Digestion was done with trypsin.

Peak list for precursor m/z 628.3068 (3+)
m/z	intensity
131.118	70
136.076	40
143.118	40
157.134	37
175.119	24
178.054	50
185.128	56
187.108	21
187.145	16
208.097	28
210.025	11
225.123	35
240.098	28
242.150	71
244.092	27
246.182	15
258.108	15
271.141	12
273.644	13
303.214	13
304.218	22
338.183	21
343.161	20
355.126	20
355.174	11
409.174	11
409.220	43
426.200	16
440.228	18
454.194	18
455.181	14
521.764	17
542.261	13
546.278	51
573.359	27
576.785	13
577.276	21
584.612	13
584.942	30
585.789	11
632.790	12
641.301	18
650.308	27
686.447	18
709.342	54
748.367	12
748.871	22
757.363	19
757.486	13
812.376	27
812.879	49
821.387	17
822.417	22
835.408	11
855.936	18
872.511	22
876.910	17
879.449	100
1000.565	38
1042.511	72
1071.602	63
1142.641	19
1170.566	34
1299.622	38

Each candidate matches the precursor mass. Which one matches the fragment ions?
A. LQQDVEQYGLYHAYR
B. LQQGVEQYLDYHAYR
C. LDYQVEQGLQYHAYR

Answer: A (LQQDVEQYGLYHAYR). Matching b and y ions: 18 for A, 10 for B and 7 for C.

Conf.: almost certain, 99%
Peak identities: 879.449 is y(7), 1042.511 is y(8), 242.150 is b(2), 709.342 is y(5), 546.278 is y(4), 812.879 is y(13)-17^2, 409.220 is y(3), 136.076 is imm. Y, 1299.622 is y(10), 225.123 is b(2)-17, 1170.566 is y(9), 240.098 is int(EQ-18), 812.376 is y(13)-18^2, 244.092 is int(QD), 650.308 is y(10)^2, 175.119 is y(1), 577.276 is y(9)-17^2, 338.183 is y(2), 343.161 is int(QDV), 757.363 is y(12)^2, 641.301 is y(10)-18^2, 440.228 is y(7)^2, 521.764 is y(8)^2, 821.387 is y(13)^2, 876.910 is y(14)-17^2, 258.108 is int(EQ), 273.644 is y(4)^2, 355.174 is y(5)^2, 585.789 is y(9)^2